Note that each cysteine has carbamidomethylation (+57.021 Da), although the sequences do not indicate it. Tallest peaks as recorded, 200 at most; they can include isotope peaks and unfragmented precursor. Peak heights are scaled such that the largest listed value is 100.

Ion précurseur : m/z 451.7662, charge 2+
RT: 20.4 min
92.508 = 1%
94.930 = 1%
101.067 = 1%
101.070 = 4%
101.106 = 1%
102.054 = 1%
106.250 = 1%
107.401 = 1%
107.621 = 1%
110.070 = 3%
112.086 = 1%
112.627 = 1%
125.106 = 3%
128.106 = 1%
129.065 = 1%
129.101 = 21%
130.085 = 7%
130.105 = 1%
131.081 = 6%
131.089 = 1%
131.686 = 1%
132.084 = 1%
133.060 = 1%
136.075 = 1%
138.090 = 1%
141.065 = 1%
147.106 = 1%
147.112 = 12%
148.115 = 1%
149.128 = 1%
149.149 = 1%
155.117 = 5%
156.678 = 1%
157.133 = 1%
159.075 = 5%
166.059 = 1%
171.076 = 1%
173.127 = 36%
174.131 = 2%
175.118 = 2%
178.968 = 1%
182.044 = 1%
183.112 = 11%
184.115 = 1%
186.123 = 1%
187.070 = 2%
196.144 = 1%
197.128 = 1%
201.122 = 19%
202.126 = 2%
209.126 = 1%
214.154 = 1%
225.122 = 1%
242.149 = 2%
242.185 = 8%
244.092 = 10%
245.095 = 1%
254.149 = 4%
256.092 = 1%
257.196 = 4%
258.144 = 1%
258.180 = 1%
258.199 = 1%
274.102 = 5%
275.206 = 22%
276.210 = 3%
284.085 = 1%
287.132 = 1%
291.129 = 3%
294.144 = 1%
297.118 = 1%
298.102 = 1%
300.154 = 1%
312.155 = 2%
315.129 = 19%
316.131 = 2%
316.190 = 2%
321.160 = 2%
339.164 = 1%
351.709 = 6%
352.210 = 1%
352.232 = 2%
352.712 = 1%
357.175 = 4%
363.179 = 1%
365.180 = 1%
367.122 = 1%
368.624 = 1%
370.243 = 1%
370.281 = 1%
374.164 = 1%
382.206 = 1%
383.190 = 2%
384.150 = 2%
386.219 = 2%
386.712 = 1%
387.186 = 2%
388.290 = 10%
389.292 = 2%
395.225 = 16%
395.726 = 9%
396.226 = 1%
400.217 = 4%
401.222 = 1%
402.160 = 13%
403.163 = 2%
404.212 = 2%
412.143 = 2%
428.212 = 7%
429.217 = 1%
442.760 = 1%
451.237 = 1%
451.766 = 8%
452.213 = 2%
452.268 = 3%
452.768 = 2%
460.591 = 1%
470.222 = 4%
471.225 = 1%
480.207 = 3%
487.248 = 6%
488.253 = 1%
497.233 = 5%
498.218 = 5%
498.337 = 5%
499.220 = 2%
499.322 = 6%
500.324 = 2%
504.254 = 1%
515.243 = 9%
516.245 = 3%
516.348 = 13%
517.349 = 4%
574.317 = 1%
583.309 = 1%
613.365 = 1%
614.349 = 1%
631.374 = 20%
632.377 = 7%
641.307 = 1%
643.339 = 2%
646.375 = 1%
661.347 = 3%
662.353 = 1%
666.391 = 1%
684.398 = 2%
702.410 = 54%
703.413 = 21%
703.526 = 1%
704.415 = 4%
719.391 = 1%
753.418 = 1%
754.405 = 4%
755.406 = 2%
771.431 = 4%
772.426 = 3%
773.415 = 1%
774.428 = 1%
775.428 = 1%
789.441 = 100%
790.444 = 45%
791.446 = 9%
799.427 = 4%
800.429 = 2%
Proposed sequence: LSADQLKK, high
Modifications: none; Formula: C39H71N11O13; Mass error: -6.0 ppm; Share of listed intensity explained: 85%; Cleavages seen: 7 of 7; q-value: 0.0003; From protein: Candidate alpha-L-fucosidase Glycoside hydrolase family 95 (Fjoh_3112, A5FF87); Protein positions: 175-182; Protein's organism: Flavobacterium johnsoniae; Order not shown by the fragments: none
Peaks accounted for:
mz,ion
101.07,imm Q
101.11,imm K
129.10,y1-H2O
130.09,y1-NH3
130.11,y1-H2O iso1
131.08,internal SA-CO
131.09,y1-NH3 iso1
132.08,internal SA-CO iso1
141.07,internal SA-H2O
147.11,y1
148.12,y1 iso1
159.08,internal SA
173.13,a2
174.13,a2 iso1
183.11,b2-H2O
184.12,b2-H2O iso1
187.07,internal AD
201.12,b2
202.13,b2 iso1
214.15,internal QL-CO
242.15,internal QL
242.19,internal LK
244.09,internal DQ
245.10,internal DQ iso1
254.15,b3-H2O
256.09,internal SAD-H2O
257.20,y2-H2O
258.18,y2-NH3
258.20,y2-H2O iso1
274.10,internal SAD
275.21,y2
276.21,y2 iso1
315.13,internal ADQ
316.13,internal ADQ iso1
316.19,y5 2+
351.71,y6 2+
352.21,y6 2+ iso1
352.71,y6 2+ iso2
357.18,internal DQL
370.24,internal QLK
370.28,y3-H2O
386.22,y7-H2O 2+
386.71,y7-NH3 2+
387.19,b4
388.29,y3
389.29,y3 iso1
395.23,y7 2+
395.73,y7 2+ iso1
396.23,y7 2+ iso2
402.16,internal SADQ
403.16,internal SADQ iso1
428.21,internal ADQL
429.22,internal ADQL iso1
442.76,precursor-H2O 2+
451.77,precursor 2+
452.27,precursor 2+ iso1
452.77,precursor 2+ iso2
487.25,a5
488.25,a5 iso1
497.23,b5-H2O
498.22,b5-NH3
498.34,y4-H2O
499.22,b5-NH3 iso1
499.32,y4-NH3
500.32,y4-NH3 iso1
515.24,b5
516.25,b5 iso1
516.35,y4
517.35,y4 iso1
613.37,y5-H2O
614.35,y5-NH3
631.37,y5
632.38,y5 iso1
684.40,y6-H2O
702.41,y6
703.41,y6 iso1
704.42,y6 iso2
771.43,y7-H2O
789.44,y7
790.44,y7 iso1
791.45,y7 iso2

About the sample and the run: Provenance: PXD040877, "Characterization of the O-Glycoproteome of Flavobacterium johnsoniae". Source organism: Flavobacterium johnsoniae UW101. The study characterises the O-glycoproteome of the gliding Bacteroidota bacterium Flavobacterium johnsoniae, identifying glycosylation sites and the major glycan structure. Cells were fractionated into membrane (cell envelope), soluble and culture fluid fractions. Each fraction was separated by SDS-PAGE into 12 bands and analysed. Conditions of this sample: strain: UW101; material: soluble fraction; extract: SDS-PAGE gel bands, trypsin digest. Cleaved with trypsin. The spectra were recorded on Orbitrap Fusion Lumos.